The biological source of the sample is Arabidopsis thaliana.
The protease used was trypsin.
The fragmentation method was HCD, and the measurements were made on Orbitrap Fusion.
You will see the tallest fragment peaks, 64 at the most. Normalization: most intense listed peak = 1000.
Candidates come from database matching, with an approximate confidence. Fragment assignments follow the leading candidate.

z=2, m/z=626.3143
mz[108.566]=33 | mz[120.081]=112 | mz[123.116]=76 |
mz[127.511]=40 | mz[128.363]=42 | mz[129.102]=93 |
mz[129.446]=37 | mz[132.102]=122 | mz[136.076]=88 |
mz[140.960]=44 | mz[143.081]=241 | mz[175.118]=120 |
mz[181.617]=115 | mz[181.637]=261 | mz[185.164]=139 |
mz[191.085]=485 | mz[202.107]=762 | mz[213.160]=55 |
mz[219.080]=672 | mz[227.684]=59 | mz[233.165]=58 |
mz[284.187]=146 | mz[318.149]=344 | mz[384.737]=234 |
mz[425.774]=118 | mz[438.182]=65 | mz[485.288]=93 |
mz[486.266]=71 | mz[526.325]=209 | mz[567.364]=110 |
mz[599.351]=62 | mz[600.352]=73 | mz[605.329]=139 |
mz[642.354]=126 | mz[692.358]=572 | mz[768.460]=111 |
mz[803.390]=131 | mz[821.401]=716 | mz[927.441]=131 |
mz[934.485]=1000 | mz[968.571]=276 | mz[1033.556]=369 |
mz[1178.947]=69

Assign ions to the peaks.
{"175.12": "y1", "185.16": "int. VL-28", "191.09": "a2", "213.16": "int. VL", "219.08": "b2", "318.15": "b3", "605.33": "y5", "692.36": "y6", "803.39": "y7-18", "821.40": "y7", "934.49": "y8", "1033.56": "y9"}

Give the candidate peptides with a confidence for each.
#1 SMVLESSETLR (very high, 99%)

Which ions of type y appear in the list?
y1, y5, y6, y7, y8 and y9.

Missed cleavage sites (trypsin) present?
It has none.

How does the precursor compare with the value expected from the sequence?
A theoretical m/z of 626.3161 puts the error at -2.9 ppm.

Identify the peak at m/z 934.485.
Ion y8 is the peak at m/z 934.485: the last 8 residues (LESSETLR), charge 1+.